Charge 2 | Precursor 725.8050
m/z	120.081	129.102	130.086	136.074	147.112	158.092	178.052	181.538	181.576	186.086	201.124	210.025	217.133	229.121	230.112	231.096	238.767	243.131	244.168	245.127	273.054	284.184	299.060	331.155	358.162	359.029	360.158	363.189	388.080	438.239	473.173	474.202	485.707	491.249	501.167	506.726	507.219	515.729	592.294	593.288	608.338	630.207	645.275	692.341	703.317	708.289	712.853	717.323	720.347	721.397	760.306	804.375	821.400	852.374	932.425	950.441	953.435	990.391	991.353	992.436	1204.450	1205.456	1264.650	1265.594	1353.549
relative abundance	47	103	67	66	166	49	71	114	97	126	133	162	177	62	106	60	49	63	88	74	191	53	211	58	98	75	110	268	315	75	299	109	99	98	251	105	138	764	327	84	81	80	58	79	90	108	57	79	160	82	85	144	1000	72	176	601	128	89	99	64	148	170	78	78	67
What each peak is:
y1-18	129.10
y1-17	130.09
y1	147.11
int TQ	230.11
int ET	231.10
int LE	243.13
b2	273.05
int EDL	358.16
y3	363.19
b3	388.08
a4	473.17
y4	491.25
b4	501.17
y5	592.29
b5	630.21
y6-17	703.32
y6	720.35
y7-17	804.38
y7	821.40
y8-18	932.43
y8	950.44
Best hit: C(pyrocam)EDLETQTQSEK (confidence 0.75)

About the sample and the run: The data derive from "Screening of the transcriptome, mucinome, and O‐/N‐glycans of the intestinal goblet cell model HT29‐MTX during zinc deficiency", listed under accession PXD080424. The sample analysed here came from Homo sapiens. The digesting enzyme was trypsin. Instrument: Orbitrap Eclipse (fragmentation by HCD).